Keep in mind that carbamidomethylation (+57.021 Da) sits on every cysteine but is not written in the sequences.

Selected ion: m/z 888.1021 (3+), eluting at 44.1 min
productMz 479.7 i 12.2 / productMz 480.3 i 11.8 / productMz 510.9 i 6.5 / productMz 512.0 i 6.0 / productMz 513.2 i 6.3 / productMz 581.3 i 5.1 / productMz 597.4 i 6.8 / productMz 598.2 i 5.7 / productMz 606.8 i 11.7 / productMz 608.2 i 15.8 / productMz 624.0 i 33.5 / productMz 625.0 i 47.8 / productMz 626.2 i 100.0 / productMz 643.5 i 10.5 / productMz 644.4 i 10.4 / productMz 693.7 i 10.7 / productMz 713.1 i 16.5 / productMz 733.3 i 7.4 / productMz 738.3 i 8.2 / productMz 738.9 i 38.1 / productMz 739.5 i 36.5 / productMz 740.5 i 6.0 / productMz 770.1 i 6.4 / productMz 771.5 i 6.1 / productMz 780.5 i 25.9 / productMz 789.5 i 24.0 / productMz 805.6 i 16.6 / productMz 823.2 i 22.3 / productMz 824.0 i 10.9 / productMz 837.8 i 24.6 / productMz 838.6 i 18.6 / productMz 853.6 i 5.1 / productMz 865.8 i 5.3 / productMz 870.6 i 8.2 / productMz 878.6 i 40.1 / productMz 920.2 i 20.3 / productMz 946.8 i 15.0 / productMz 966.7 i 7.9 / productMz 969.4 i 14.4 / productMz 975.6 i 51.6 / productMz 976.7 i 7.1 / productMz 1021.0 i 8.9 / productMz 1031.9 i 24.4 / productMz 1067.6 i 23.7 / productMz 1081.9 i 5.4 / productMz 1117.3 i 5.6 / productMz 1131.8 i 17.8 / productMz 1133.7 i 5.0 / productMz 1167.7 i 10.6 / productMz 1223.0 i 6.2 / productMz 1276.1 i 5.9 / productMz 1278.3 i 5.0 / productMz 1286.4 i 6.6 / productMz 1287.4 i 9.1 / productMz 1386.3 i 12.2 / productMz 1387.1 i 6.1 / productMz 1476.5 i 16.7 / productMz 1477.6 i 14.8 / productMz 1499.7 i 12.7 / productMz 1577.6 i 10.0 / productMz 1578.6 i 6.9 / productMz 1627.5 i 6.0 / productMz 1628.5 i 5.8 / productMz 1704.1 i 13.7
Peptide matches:
1. AADAAEAIGEGLQSFCIPGSVADERK, 0.90
Mods: only the fixed ones | Formula: C112H180N32O41S | Theoretical neutral mass: 2661.2704 Da | Mass error: +5.3 ppm | Explained intensity: 19% | Taxon: Akkermansia muciniphila | Order not shown by the fragments: A1-A4, E10-Q13, S14-I17, P18-K26
Annotated peaks: 479.7 y9 2+, 733.3 y13 2+, 946.8 y17 2+, 975.6 y18 2+, 1031.9 y19 2+, 1067.6 y20 2+, 1131.8 y21 2+, 1167.7 y22 2+, 713.1 b8, 966.7 y18-H2O 2+

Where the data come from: Species: Akkermansia muciniphila ATCC BAA-835. Sample details: strain: Muc T (ATCC BAA-835); material: cells; genotype: wild type; medium: basal medium with 0.5% purified mucin; time: 15 h. Digestion was done with trypsin. Instrument used: LTQ Orbitrap. Fragmentation used: CID. Fragments were measured at unit resolution, so match them within 0.5 m/z.